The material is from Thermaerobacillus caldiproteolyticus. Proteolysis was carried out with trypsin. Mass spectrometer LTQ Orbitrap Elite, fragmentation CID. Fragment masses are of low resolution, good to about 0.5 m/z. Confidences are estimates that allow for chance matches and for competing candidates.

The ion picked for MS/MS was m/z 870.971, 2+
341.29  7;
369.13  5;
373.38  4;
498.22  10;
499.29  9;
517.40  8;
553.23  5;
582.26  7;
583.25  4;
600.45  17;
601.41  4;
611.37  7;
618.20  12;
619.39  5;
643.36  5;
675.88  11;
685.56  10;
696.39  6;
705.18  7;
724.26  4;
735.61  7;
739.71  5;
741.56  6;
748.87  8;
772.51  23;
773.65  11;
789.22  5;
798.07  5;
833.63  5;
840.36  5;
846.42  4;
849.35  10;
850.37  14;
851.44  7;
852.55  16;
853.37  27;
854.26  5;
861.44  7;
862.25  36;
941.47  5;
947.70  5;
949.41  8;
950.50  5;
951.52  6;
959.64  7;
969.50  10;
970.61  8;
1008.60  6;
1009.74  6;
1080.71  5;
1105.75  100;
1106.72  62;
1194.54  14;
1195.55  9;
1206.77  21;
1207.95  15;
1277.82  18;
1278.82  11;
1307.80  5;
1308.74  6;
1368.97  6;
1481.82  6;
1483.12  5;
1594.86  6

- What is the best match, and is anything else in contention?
  SGTSMATPHVSGALALIK, probability 99%

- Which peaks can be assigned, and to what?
  y3 = 373.38, b6-H2O = 517.40, y6-NH3 = 611.37, b7-H2O = 618.20, b7-H2O M+1 = 619.39, b15-H2O^2+ = 675.88, y7 = 685.56, y8 = 772.51, y8 M+1 = 773.65, b9-H2O = 852.55, b9-NH3 = 853.37, b9-NH3 M+1 = 854.26, precursor-H2O^2+ = 862.25, a10 = 941.47, b10-H2O = 951.52, b10 = 969.50, b10 M+1 = 970.61, y10 = 1008.60, y11 = 1105.75, y11 M+1 = 1106.72, y12 = 1206.77, y12 M+1 = 1207.95, y13 = 1277.82, y13 M+1 = 1278.82, b16 = 1481.82, b17 = 1594.86

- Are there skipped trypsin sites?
  No.

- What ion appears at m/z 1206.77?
  m/z 1206.77, ion y12, the last 12 residues (TPHVSGALALIK), charge 1+.